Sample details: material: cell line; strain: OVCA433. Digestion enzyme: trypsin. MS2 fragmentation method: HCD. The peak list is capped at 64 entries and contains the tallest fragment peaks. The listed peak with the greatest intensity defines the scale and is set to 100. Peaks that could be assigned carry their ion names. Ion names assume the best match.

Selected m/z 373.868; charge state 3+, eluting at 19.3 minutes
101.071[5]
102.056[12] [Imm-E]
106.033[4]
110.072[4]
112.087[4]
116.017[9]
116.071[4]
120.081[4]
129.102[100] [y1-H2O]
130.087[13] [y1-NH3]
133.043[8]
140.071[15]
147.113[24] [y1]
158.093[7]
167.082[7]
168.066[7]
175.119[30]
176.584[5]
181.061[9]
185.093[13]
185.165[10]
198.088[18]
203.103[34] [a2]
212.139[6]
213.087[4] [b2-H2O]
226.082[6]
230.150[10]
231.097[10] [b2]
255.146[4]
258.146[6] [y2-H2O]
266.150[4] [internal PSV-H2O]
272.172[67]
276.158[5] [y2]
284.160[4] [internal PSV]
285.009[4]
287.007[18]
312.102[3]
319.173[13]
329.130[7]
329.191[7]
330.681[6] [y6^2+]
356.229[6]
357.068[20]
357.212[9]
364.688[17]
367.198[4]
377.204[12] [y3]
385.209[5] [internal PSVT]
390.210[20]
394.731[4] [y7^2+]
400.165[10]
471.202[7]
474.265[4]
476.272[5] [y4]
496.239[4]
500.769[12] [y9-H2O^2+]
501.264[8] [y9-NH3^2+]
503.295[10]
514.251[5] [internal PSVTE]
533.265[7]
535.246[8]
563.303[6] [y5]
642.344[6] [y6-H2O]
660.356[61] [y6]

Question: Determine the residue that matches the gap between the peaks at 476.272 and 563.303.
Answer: They sit 87.031 apart, and that matches serine (S) (residue mass 87.032).

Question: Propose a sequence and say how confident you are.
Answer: TETKPSVTEK
Certainty: near certain, 99%

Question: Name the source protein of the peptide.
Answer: Microtubule-associated protein 1B (MAP1B, P46821), residues 596 to 605.

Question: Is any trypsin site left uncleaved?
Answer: Count: 0.